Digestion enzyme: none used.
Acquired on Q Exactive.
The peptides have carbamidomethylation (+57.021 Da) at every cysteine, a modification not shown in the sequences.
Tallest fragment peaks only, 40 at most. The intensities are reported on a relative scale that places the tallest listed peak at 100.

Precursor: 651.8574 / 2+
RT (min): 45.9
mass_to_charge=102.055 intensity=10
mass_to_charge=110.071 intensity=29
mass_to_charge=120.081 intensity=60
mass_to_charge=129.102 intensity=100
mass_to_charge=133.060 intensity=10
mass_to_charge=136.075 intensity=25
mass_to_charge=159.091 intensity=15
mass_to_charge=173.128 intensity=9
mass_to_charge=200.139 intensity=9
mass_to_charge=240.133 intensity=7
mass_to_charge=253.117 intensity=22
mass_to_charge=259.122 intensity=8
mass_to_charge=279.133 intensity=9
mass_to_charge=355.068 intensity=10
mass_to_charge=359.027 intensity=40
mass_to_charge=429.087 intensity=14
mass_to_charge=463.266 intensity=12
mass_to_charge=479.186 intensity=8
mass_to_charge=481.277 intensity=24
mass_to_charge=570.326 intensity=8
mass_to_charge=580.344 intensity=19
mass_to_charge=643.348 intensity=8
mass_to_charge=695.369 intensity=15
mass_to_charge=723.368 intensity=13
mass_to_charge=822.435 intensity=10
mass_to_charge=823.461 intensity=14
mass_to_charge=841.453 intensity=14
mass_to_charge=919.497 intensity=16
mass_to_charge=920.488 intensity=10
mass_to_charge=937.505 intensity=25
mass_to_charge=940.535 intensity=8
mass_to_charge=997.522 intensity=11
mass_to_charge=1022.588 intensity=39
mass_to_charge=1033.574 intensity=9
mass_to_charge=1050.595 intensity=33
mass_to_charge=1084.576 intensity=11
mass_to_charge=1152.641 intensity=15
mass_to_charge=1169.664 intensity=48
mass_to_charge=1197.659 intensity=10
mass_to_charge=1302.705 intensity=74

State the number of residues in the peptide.
It contains 11 residues.

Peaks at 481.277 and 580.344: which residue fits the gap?
It works out to 99.067, which fits valine (V) (residue mass 99.068).

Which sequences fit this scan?
[Gln->pyro-Glu]-QQKLVDKNIFS
Reliability: confident
Runners-up: none in contention

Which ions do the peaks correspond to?
1302.705 is p | 120.081 is F immonium | 1169.664 is a10 | 1050.595 is b9 | 937.505 is b8 | 481.277 is b4 | 253.117 is y2 | 580.344 is b5 | 919.497 is b8-18 | 695.369 is b6 | 823.461 is b7 | 723.368 is y6 | 463.266 is b4-18 | 920.488 is b8-17 | 1197.659 is b10 | 822.435 is y7 | 1033.574 is b9-17 | 643.348 is p-17(2+)

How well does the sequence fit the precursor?
Theoretical m/z 651.8563; mass error +1.8 ppm.

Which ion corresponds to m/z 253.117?
You are looking at y2 at m/z 253.117, which corresponds to the last 2 residues (FS), charge 1+.